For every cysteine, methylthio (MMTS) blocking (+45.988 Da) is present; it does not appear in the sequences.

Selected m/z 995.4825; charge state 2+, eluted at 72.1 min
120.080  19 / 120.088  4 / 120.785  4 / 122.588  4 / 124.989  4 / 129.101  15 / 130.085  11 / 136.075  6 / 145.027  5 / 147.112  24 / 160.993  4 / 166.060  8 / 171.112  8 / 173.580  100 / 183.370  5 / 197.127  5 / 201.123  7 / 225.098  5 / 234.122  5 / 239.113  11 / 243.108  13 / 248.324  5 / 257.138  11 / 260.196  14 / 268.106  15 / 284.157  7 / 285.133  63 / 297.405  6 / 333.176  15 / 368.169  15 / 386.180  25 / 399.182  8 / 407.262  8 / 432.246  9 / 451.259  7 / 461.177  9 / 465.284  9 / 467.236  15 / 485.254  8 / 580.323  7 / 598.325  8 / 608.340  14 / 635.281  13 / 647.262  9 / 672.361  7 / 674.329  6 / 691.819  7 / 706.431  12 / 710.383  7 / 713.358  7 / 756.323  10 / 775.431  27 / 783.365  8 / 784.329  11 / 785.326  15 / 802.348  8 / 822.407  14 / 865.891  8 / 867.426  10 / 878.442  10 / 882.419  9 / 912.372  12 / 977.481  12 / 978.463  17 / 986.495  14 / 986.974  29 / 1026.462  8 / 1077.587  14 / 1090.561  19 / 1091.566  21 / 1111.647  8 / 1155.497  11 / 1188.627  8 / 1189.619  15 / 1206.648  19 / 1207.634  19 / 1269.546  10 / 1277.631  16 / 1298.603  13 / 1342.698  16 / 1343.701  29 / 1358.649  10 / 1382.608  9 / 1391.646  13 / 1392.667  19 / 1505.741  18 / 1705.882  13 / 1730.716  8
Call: SMQNWHQ(deam)LENLSNFIK
Confidence: 0.75
Could also be: SMQNWHQLEN(deam)LSNFIK (prob. 0.05); none of these (prob. 0.20)
Protein match: Calponin-2 (Cnn2, Q08093)
Position in protein: 78-93
Protein's organism: Mus musculus
Measured neutral mass: 1988.950 Da
Peak identities for the first candidate:
mz,ion
120.080,immonium F
130.085,y_1-NH3
147.112,y_1
260.196,y_2
407.262,y_3
461.177,b_4
608.340,y_5
635.281,b_10^2
647.262,b_5
672.361,y_11^2
691.819,b_11^2
756.323,a_6
784.329,b_6
822.407,y_13^2
865.891,b_14^2
986.974,prec-NH3^2
1026.462,b_8
1077.587,y_9
1155.497,b_9
1188.627,y_10-H2O
1189.619,y_10-NH3
1206.648,y_10
1269.546,b_10
1343.701,y_11
1382.608,b_11

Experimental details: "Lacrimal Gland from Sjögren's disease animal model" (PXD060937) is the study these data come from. The sample derives from Mus musculus. Sample conditions: material: lacrimal gland; strain: NOR/LtJ (NOD-derived); health: Sjögren's disease model (dry eye); time: 38 weeks of age; extract: urea lysate, S-Trap tryptic digest. The protease used was trypsin. Precursors were fragmented using HCD; instrument: Orbitrap Fusion ETD.